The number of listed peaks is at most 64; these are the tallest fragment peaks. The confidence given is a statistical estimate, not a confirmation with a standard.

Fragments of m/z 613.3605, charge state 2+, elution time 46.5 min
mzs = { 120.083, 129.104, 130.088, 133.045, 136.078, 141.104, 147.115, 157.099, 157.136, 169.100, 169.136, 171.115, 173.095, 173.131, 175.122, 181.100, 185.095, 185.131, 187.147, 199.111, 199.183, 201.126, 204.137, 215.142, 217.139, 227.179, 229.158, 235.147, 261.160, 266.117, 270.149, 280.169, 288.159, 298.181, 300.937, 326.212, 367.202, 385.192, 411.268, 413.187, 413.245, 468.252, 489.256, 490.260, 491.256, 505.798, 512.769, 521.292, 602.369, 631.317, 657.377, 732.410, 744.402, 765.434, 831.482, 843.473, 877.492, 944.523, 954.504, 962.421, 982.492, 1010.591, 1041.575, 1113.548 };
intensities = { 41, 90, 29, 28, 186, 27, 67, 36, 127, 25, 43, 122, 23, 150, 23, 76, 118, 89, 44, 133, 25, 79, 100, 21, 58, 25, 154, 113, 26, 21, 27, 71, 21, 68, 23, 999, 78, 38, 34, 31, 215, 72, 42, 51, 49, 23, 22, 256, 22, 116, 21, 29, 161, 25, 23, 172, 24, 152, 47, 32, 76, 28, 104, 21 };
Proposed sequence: IAPTVLYTYGK
Conf.: fairly confident
Runners-up: -
Mods: none
Monoisotopic mass: 1224.6754 Da
Intensity explained: 38%
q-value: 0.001
From protein: ABC transporter substrate-binding protein (BTBSAS_10010, A0A1D2KS97)
Species: Brochothrix thermosphacta
Residues the ladder does not order: I1-A2
Identified fragments:
129.104 y1-18
130.088 y1-17
136.078 imm. Y
147.115 y1
157.136 a2
185.131 b2
204.137 y2
270.149 int. APT
280.169 int. PTV-18
298.181 int. PTV
367.202 y3
411.268 int. PTVL
468.252 y4
521.292 y9^2
631.317 y5
744.402 y6
843.473 y7
944.523 y8
1041.575 y9

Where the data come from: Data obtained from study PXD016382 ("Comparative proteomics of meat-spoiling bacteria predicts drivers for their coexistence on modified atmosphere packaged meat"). Digestion enzyme: trypsin. Instrument: Q Exactive HF-X (fragmentation by HCD).